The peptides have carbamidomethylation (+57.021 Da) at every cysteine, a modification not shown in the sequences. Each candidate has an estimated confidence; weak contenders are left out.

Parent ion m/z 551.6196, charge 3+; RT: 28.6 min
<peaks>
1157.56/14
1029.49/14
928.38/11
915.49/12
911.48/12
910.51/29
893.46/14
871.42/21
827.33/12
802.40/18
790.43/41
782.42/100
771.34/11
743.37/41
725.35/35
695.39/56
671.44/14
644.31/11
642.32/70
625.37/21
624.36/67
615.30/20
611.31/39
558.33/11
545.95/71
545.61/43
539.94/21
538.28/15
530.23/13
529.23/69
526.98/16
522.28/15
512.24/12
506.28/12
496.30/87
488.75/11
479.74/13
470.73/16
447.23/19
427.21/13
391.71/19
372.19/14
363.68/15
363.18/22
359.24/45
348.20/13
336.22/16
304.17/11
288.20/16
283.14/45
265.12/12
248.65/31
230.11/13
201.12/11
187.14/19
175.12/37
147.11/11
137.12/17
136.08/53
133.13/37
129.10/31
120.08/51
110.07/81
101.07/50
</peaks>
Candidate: QREDITQSAQHALR, 0.99
Precursor mass error: -1.2 ppm; Matched intensity: 63%; Bonds covered: 10 of 13; Source protein: Interleukin enhancer-binding factor 3 (ILF3, Q12906); Position in protein: 310-323
What each peak is: 101.07 a1+; 110.07 Imm-H; 175.12 y1+; 230.11 internal TQ; 248.65 y4++; 265.12 b4++; 288.20 y2+; 304.17 y5-NH3++; 348.20 y6++; 359.24 y3+; 363.18 b6-H2O++; 363.68 b6-NH3++; 372.19 b6++; 391.71 y7++; 427.21 b7-H2O++; 447.23 y8-NH3++; 470.73 b8-H2O++; 479.74 b8++; 496.30 y4+; 529.23 b4+; 545.61 p-H2O+++; 545.95 p-NH3+++; 624.36 y5+; 642.32 b5+; 695.39 y6+; 725.35 b6-H2O+; 743.37 b6+; 782.42 y7+; 871.42 b7+; 893.46 y8-NH3+; 1029.49 b9+; 1157.56 b10+

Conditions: The sample is from Homo sapiens. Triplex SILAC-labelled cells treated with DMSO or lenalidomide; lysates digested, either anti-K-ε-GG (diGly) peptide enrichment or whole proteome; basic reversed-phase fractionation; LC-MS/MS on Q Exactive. Sample details: extract: whole proteome; method: triplex SILAC (light/medium/heavy), basic reversed-phase fractionation, Q Exactive; silac mix: light lenalidomide 1 uM, medium lenalidomide 10 uM, heavy DMSO; fraction: 18. Fragmentation was done with HCD.